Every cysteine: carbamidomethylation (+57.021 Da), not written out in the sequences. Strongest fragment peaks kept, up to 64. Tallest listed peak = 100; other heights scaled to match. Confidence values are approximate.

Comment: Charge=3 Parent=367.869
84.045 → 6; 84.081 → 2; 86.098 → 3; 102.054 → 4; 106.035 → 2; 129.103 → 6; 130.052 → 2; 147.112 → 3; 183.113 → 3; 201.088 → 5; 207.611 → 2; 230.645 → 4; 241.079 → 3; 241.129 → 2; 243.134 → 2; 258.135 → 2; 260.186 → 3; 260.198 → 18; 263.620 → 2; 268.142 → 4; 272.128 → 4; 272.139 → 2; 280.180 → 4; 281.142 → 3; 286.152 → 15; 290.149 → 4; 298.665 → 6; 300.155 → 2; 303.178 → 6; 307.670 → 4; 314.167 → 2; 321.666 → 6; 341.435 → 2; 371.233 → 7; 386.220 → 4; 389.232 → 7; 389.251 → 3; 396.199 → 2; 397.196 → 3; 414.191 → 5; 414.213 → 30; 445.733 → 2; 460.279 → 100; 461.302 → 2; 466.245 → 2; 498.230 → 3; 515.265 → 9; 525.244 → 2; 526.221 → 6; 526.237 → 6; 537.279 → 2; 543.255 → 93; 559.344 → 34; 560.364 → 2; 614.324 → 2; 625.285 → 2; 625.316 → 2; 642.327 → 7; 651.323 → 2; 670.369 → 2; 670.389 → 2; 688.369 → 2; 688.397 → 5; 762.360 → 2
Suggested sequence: REQEVAELK (firm)
Elemental formula: C46H80N14O17
Intensity explained: 81%
Source protein: Myosin-10 (MYH10, P35580)
Location: 1172-1180
Neutral mass: 1100.585 Da
Order not fixed by the main ion series: R1-E2
Ions assigned: imm(E-18) = 84.045, imm(K-17) = 84.081, imm(L/I) = 86.098, imm(E) = 102.054, y1-18 = 129.103, y1 = 147.112, int AE = 201.088, b3(2+) = 207.611, y4(2+) = 230.645, int EL = 243.134, y2 = 260.198, b4-17(2+) = 263.620, b2-18 = 268.142, b4(2+) = 272.128, y5(2+) = 280.180, b2 = 286.152, int EVA = 300.155, b5(2+) = 321.666, y3-18 = 371.233, a3 = 386.220, y3 = 389.232, b3-18 = 396.199, b3 = 414.213, y4 = 460.279, b4-18 = 525.244, b4-17 = 526.221, b4 = 543.255, y5 = 559.344, a5 = 614.324, b5-17 = 625.285, b5 = 642.327, y6-18 = 670.369, y6 = 688.397

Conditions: Derived from Homo sapiens. Recorded for this sample: material: induced pluripotent stem cells; strain: 32R1-P32. Protein digestion was performed with trypsin. Instrument: TripleTOF 5600.